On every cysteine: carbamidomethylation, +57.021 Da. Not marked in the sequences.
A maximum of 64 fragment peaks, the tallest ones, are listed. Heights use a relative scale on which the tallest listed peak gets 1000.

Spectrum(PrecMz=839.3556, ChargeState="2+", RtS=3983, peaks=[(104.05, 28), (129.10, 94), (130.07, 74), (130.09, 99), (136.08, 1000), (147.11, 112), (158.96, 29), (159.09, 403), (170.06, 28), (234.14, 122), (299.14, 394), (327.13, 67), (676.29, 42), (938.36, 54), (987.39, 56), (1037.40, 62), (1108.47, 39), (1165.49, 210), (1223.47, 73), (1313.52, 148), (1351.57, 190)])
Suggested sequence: YYWGGLYSWDMSK with a sodium ion in place of a proton (+21.982 Da) (unlocalised) (fairly confident)
Protein match: Fibrinogen beta chain (Fgb, Q8K0E8)
Position in protein: 436-448
Organism: Mus musculus
Precursor neutral mass: 1676.697 Da
Fragment ions: 136.08 = immonium Y | 159.09 = immonium W | 299.14 = a2 | 1165.49 = y10 | 1351.57 = y11 | 1313.52 = b10 | 234.14 = y2 | 147.11 = y1 | 130.09 = y1-NH3 | 129.10 = y1-H2O | 327.13 = b2 | 938.36 = y7 | 676.29 = y11 2+ | 1108.47 = y9 | 104.05 = immonium M

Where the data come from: Derived from Mus musculus. Citrated plasma diluted, heparin affinity chromatography, 2 M NaCl eluate adsorbed on StrataClean beads, on-bead trypsin digestion, yeast enolase spike; nanoLC C18 2 h gradient, Q Exactive top10 data-dependent acquisition, Top3 label-free quantification. Experimental condition: strain: CD1; material: plasma; extract: heparin-bound fraction; health: normal pancreas. The peptides result from digestion with trypsin. Instrument of acquisition: Q Exactive.